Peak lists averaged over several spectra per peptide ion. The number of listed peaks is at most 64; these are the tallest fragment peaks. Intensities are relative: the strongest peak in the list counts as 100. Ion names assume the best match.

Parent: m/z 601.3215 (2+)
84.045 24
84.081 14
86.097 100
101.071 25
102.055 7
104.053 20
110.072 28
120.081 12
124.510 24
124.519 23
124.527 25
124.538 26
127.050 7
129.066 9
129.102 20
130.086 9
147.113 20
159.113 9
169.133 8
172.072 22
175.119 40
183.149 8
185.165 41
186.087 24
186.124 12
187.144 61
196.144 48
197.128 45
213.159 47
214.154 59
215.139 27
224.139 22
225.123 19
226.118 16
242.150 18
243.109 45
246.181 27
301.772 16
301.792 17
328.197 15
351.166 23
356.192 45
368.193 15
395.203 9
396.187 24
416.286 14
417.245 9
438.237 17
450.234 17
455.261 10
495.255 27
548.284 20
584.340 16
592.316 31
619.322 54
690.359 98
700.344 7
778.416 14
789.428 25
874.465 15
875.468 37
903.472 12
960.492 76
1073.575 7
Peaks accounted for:
175.119 → y1 +R
417.245 → y3 +LE
548.284 → y4 +M
619.322 → y5 +A
690.359 → y6 +A
789.428 → y7 +V
903.472 → y8 +N
960.492 → y9 +G
1073.575 → y10 +L
242.150 → b2 +QL
224.139 → b2-H2O
225.123 → b2-NH3
396.187 → b4-NH3
495.255 → b5-NH3
101.071 → a1
214.154 → a2
592.316 → p-H2O 2+
172.072 → internal GN
356.192 → internal NVAA
84.045 → imm E-H2O
86.097 → imm L/I
102.055 → imm E
104.053 → imm M
Proposed sequence: QLGNVAAMLER
Confidence: near certain
Modified residues: none

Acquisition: Organism(s): Escherichia coli. Acquired with HCD fragmentation.